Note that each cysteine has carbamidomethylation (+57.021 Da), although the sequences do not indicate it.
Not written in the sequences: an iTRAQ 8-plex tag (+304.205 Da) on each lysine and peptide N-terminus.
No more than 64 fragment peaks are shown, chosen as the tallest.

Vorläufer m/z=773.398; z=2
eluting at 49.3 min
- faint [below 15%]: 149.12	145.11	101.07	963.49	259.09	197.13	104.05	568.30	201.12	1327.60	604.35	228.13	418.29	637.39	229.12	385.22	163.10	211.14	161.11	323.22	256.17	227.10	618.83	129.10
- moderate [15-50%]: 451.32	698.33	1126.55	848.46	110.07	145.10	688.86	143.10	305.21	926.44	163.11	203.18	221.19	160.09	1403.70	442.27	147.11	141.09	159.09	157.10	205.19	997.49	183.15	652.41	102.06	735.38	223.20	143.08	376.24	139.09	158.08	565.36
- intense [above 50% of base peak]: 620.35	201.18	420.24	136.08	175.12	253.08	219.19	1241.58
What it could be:
1. DYDLDAFNLR (confident)
Mods: only the fixed ones; Monoisotopic mass: 1544.7778 Da; Matched intensity: 35%; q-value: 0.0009; Protein match: Copper/zinc superoxide dismutase isoform 4 (C7M84_005612, A0A423TH92); Taxon: Penaeus vannamei; Residues the ladder does not order: F7-L9
Assigned peaks: 175.12 y_1; 620.35 y_5; 735.38 y_6; 848.46 y_7; 963.49 y_8; 1126.55 y_9; 420.24 b_1; 698.33 b_3; 926.44 b_5; 997.49 b_6; 385.22 y_3-NH3; 1241.58 b_8-NH3; 136.08 Imm-Y

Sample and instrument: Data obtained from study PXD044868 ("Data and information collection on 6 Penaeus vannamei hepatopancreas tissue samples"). Sample source (organism): Penaeus vannamei. Sample conditions: material: hepatopancreas; treatment: white spot syndrome virus infection; time: 12 h post infection. Proteins were proteolysed with trypsin. Run on Q Exactive HF.